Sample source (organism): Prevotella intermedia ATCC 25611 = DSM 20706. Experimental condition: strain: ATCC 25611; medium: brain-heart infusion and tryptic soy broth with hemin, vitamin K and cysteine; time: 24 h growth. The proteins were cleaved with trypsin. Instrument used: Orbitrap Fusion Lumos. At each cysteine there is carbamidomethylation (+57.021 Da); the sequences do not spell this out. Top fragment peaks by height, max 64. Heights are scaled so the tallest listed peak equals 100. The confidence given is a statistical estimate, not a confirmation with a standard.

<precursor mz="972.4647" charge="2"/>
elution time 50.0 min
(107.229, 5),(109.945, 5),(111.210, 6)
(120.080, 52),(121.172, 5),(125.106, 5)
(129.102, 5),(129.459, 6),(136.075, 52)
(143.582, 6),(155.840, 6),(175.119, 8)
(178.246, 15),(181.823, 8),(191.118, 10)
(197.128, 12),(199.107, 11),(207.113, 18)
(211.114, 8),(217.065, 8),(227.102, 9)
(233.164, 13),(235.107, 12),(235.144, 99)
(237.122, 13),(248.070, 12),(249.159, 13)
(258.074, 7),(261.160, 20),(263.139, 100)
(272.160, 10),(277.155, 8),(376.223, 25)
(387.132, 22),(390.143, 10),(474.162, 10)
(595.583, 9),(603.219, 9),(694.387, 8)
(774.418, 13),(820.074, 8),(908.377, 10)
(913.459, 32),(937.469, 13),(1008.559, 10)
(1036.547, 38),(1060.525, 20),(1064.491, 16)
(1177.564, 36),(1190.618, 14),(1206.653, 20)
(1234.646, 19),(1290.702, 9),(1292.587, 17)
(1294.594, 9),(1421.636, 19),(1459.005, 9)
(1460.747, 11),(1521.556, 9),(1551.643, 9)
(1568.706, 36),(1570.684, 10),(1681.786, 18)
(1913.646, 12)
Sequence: VYLFEDLRPTPECSFA (99%)
PTMs: only the fixed ones
Precursor mass error: +0.7 ppm
Matched intensity: 68%
Bonds covered: 10 of 15
Peptide ends: one end was not made by the enzyme
Residues the ladder does not order: V1-Y2, P9-T10, P11-E12, C13-S14, F15-A16
Identified fragments:
| m/z | ion |
|---|---|
| 237.122 | y2 |
| 908.377 | y8 |
| 1064.491 | y9 |
| 1177.564 | y10 |
| 1292.587 | y11 |
| 1421.636 | y12 |
| 1568.706 | y13 |
| 1681.786 | y14 |
| 263.139 | b2 |
| 376.223 | b3 |
| 1036.547 | b8 |
| 1234.646 | b10 |
| 1460.747 | b12 |
| 235.144 | a2 |
| 1206.653 | a10 |
| 199.107 | PT internal |
| 207.113 | SF-CO internal |
| 227.102 | PE internal |
| 233.164 | LF-CO internal |
| 235.107 | SF internal |
| 248.070 | CS internal |
| 249.159 | YL-CO internal |
| 261.160 | LF internal |
| 277.155 | YL internal |
| 387.132 | PEC internal |
| 474.162 | PECS internal |
| 120.080 | immonium F |
| 136.075 | immonium Y |